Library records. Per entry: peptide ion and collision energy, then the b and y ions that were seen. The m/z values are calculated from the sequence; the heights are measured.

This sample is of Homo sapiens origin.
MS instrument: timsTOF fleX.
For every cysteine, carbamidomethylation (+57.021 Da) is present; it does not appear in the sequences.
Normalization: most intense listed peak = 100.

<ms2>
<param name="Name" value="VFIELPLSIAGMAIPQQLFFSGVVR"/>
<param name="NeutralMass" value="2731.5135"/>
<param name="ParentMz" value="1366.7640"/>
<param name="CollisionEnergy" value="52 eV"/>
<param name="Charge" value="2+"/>
<peak_list>
  <pt mass="899.524" ab="61" ion="b8"/>
  <pt mass="924.530" ab="85" ion="y8"/>
  <pt mass="1012.608" ab="64" ion="b9"/>
  <pt mass="1052.589" ab="100" ion="y9"/>
  <pt mass="1083.645" ab="83" ion="b10"/>
  <pt mass="1140.666" ab="76" ion="b11"/>
  <pt mass="1277.700" ab="46" ion="y11"/>
  <pt mass="1390.784" ab="46" ion="y12"/>
</peak_list>
</ms2>

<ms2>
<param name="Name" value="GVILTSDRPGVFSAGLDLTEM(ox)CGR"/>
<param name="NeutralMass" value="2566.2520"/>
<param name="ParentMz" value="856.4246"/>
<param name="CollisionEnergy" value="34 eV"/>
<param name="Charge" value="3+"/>
<peak_list>
  <pt mass="842.473" ab="38" ion="b8"/>
  <pt mass="882.381" ab="92" ion="y7"/>
  <pt mass="997.408" ab="54" ion="y8"/>
  <pt mass="998.964" ab="97" ion="y18²⁺"/>
  <pt mass="1015.034" ab="100" ion="b20²⁺"/>
  <pt mass="1042.480" ab="85" ion="y19²⁺"/>
  <pt mass="1093.004" ab="59" ion="y20²⁺"/>
  <pt mass="1167.513" ab="43" ion="y10"/>
  <pt mass="1197.077" ab="16" ion="b23²⁺"/>
</peak_list>
</ms2>

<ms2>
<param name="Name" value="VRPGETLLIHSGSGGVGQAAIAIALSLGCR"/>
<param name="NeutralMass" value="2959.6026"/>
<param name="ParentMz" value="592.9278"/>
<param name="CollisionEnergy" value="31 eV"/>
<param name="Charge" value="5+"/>
<peak_list>
  <pt mass="807.443" ab="44" ion="y17²⁺"/>
  <pt mass="809.439" ab="23" ion="b17²⁺"/>
  <pt mass="866.509" ab="44" ion="b8"/>
  <pt mass="873.468" ab="77" ion="b18²⁺"/>
  <pt mass="889.492" ab="21" ion="y8"/>
  <pt mass="908.987" ab="85" ion="b19²⁺"/>
  <pt mass="922.986" ab="67" ion="y20²⁺"/>
  <pt mass="944.505" ab="100" ion="b20²⁺"/>
  <pt mass="960.530" ab="21" ion="y9"/>
  <pt mass="979.594" ab="52" ion="b9"/>
  <pt mass="1036.566" ab="79" ion="b22²⁺"/>
  <pt mass="1104.599" ab="88" ion="y23²⁺"/>
  <pt mass="1116.652" ab="88" ion="b10"/>
</peak_list>
</ms2>

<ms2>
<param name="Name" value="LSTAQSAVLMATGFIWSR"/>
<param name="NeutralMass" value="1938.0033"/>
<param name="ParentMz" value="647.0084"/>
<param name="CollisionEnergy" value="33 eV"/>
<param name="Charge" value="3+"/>
<peak_list>
  <pt mass="866.452" ab="15" ion="y7"/>
  <pt mass="871.488" ab="28" ion="b9"/>
  <pt mass="937.489" ab="100" ion="y8"/>
  <pt mass="1002.529" ab="19" ion="b10"/>
  <pt mass="1068.530" ab="18" ion="y9"/>
  <pt mass="1073.566" ab="16" ion="b11"/>
</peak_list>
</ms2>

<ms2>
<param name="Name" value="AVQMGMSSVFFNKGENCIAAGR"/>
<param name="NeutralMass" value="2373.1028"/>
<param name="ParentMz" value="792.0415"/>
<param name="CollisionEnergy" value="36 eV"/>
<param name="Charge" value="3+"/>
<peak_list>
  <pt mass="791.893" ab="21" ion="y14²⁺"/>
  <pt mass="792.338" ab="19" ion="b8"/>
  <pt mass="835.409" ab="20" ion="y15²⁺"/>
  <pt mass="878.925" ab="26" ion="y16²⁺"/>
  <pt mass="890.415" ab="15" ion="y8"/>
  <pt mass="891.406" ab="9" ion="b9"/>
  <pt mass="944.413" ab="16" ion="b17²⁺"/>
  <pt mass="944.446" ab="14" ion="y17²⁺"/>
  <pt mass="947.436" ab="21" ion="y9"/>
  <pt mass="972.956" ab="100" ion="y18²⁺"/>
  <pt mass="1038.475" ab="43" ion="b10"/>
  <pt mass="1038.477" ab="43" ion="y19²⁺"/>
  <pt mass="1075.531" ab="6" ion="y10"/>
  <pt mass="1102.506" ab="17" ion="y20²⁺"/>
</peak_list>
</ms2>

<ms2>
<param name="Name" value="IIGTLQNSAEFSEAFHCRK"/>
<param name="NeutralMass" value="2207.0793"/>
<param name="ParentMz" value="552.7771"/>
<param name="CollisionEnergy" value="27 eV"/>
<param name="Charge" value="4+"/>
<peak_list>
  <pt mass="591.280" ab="96" ion="y9²⁺"/>
  <pt mass="818.409" ab="75" ion="y6"/>
  <pt mass="827.462" ab="20" ion="b8"/>
  <pt mass="873.428" ab="65" ion="b16²⁺"/>
  <pt mass="898.499" ab="86" ion="b9"/>
  <pt mass="912.428" ab="73" ion="y15²⁺"/>
  <pt mass="947.452" ab="25" ion="y7"/>
  <pt mass="991.463" ab="100" ion="y17²⁺"/>
  <pt mass="1027.542" ab="22" ion="b10"/>
  <pt mass="1034.484" ab="78" ion="y8"/>
</peak_list>
</ms2>

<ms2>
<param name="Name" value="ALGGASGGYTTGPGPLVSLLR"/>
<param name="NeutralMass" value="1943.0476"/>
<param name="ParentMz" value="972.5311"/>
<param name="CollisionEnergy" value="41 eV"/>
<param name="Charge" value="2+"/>
<peak_list>
  <pt mass="936.442" ab="60" ion="b11"/>
  <pt mass="951.599" ab="51" ion="y9"/>
  <pt mass="993.464" ab="59" ion="b12"/>
  <pt mass="1008.620" ab="100" ion="y10"/>
  <pt mass="1090.516" ab="80" ion="b13"/>
  <pt mass="1109.668" ab="48" ion="y11"/>
  <pt mass="1147.538" ab="44" ion="b14"/>
  <pt mass="1210.715" ab="64" ion="y12"/>
</peak_list>
</ms2>